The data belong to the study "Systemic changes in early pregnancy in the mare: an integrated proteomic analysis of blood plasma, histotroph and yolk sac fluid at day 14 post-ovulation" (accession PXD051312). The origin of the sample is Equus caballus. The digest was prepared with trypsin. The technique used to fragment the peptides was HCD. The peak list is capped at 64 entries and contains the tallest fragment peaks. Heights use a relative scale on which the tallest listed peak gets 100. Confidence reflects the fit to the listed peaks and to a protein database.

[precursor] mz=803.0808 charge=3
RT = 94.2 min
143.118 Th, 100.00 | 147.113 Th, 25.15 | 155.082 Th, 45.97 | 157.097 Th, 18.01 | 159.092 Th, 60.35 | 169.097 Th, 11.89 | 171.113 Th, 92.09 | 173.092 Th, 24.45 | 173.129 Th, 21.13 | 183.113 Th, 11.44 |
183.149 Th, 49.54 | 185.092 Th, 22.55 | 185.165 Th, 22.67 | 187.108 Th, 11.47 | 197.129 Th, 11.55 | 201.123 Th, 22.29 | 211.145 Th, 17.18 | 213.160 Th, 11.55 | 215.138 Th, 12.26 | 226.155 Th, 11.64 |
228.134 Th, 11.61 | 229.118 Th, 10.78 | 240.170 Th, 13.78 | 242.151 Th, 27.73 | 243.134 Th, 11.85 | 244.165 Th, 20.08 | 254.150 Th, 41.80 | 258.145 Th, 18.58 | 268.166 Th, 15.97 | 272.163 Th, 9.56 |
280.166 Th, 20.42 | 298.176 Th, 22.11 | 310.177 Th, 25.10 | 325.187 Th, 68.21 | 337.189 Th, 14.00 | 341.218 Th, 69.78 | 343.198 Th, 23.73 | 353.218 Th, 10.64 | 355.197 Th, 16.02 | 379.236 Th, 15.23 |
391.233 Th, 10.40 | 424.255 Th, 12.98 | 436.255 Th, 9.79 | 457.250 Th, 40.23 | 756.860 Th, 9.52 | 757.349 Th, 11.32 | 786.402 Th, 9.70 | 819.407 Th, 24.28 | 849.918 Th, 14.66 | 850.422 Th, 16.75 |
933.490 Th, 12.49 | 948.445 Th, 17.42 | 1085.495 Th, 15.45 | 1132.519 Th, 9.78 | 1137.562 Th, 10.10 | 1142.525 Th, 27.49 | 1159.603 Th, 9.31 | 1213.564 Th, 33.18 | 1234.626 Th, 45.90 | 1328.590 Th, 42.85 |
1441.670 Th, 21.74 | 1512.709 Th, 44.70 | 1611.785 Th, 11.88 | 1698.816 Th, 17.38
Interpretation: AVATVGPISVAIDAGHESFQFYK (prob. 99%)
Modified residues: none
Theoretical neutral mass: 2406.2220 Da
Precursor mass error: -0.6 ppm
Share of listed intensity explained: 72%
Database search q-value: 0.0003
Source protein: Cathepsin V (CTSV, A0A3Q2H4E7)
Protein positions: 299-321
Residues the ladder does not order: A1-V2, V5-I8, S18-Q20
Assignments:
143.118 Th, 100.00 [a2] | 147.113 Th, 25.15 [y1] | 155.082 Th, 45.97 [int(GP)] | 157.097 Th, 18.01 [int(VG)] | 159.092 Th, 60.35 [?] | 169.097 Th, 11.89 [int(SV-H2O)] | 171.113 Th, 92.09 [b2] | 173.092 Th, 24.45 [int(AT)] | 173.129 Th, 21.13 [int(TV-CO)] | 183.113 Th, 11.44 [int(TV-H2O)] |
183.149 Th, 49.54 [int(PI-CO)] | 185.092 Th, 22.55 [?] | 185.165 Th, 22.67 [?] | 187.108 Th, 11.47 [int(SV)] | 197.129 Th, 11.55 [?] | 201.123 Th, 22.29 [int(TV)] | 211.145 Th, 17.18 [int(PI)] | 213.160 Th, 11.55 [?] | 215.138 Th, 12.26 [?] | 226.155 Th, 11.64 [?] |
228.134 Th, 11.61 [?] | 229.118 Th, 10.78 [int(ID)] | 240.170 Th, 13.78 [?] | 242.151 Th, 27.73 [b3] | 243.134 Th, 11.85 [?] | 244.165 Th, 20.08 [?] | 254.150 Th, 41.80 [int(VGP)] | 258.145 Th, 18.58 [int(TVG)] | 268.166 Th, 15.97 [int(GPI)] | 272.163 Th, 9.56 [int(VAT)] |
280.166 Th, 20.42 [int(PIS-H2O)] | 298.176 Th, 22.11 [int(PIS)] | 310.177 Th, 25.10 [y2] | 325.187 Th, 68.21 [b4-H2O] | 337.189 Th, 14.00 [?] | 341.218 Th, 69.78 [?] | 343.198 Th, 23.73 [b4] | 353.218 Th, 10.64 [?] | 355.197 Th, 16.02 [int(TVGP)] | 379.236 Th, 15.23 [?] |
391.233 Th, 10.40 [?] | 424.255 Th, 12.98 [b5-H2O] | 436.255 Th, 9.79 [?] | 457.250 Th, 40.23 [y3] | 756.860 Th, 9.52 [y13(2+)] | 757.349 Th, 11.32 [?] | 786.402 Th, 9.70 [?] | 819.407 Th, 24.28 [y6] | 849.918 Th, 14.66 [y15(2+)] | 850.422 Th, 16.75 [y15(2+) iso1] |
933.490 Th, 12.49 [?] | 948.445 Th, 17.42 [y7] | 1085.495 Th, 15.45 [y8] | 1132.519 Th, 9.78 [?] | 1137.562 Th, 10.10 [?] | 1142.525 Th, 27.49 [y9] | 1159.603 Th, 9.31 [y22-H2O(2+)] | 1213.564 Th, 33.18 [y10] | 1234.626 Th, 45.90 [?] | 1328.590 Th, 42.85 [y11] |
1441.670 Th, 21.74 [y12] | 1512.709 Th, 44.70 [y13] | 1611.785 Th, 11.88 [y14] | 1698.816 Th, 17.38 [y15]